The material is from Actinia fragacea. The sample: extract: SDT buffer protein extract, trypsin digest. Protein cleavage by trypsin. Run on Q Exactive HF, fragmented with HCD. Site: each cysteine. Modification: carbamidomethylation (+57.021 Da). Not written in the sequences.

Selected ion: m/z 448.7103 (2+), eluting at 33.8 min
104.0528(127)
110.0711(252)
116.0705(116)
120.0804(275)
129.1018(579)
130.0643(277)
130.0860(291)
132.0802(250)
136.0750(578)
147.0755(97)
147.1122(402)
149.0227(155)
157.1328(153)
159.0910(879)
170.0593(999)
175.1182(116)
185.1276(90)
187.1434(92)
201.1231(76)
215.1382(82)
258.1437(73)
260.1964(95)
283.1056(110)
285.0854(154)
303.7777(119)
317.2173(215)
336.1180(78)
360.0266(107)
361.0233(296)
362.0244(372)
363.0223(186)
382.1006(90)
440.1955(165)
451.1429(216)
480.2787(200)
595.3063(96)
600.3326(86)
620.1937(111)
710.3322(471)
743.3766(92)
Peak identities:
- y1 +K, 147.1122
- y2 +I, 260.1964
- y3 +G, 317.2173
- y4 +Y, 480.2787
- y5 +D, 595.3063
- y6 +D, 710.3322
- y1-H2O, 129.1018
- y1-NH3, 130.0860
- prec-NH3 2+, 440.1955
- int DYG, 336.1180
- int DDYG, 451.1429
- immonium Y, 136.0750
- immonium W, 159.0910
Match: WDDYGIK
Estimated confidence: very high, 99%
PTMs: none; Elemental formula: C42H57N9O13; Monoisotopic mass: 895.4076 Da; Intensity explained: 46%; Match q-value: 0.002; Neutral mass: 895.406 Da; Specificity: one end was not made by the enzyme; Stretches of unproven order: none